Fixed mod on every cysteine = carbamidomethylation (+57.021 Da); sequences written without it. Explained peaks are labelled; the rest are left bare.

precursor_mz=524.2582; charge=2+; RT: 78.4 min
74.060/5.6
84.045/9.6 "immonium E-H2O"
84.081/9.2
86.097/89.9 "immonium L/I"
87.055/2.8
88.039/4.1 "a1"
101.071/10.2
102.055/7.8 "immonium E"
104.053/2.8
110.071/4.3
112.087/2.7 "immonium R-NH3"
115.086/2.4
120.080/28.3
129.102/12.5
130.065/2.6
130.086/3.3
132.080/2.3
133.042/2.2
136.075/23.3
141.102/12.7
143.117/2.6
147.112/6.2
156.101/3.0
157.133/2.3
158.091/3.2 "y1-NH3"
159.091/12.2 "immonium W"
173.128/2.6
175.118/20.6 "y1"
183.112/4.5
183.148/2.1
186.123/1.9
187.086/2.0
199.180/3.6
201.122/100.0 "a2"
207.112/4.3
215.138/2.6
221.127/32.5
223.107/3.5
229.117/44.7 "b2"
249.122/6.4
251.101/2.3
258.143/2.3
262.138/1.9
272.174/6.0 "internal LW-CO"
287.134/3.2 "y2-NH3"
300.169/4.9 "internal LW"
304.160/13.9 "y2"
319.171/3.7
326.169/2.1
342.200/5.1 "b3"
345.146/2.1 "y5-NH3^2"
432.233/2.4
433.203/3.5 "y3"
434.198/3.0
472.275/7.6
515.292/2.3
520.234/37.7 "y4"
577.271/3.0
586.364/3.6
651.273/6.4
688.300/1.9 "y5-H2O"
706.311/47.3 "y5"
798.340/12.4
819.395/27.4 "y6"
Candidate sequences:
#1 DILWSEER (prob. 99%)
PTMs: none; Matched intensity: 63%; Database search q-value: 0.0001; Protein: Envoplakin a (evpla, A0A671YGU6); Location: 41-48; Organism: Sparus aurata; Measured neutral mass: 1046.502 Da

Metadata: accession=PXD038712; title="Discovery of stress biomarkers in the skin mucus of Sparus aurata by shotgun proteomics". Organism of origin: Sparus aurata. The sample: material: skin mucus; treatment: hypoxia. The enzyme used for digestion was trypsin. Data were collected on Q Exactive.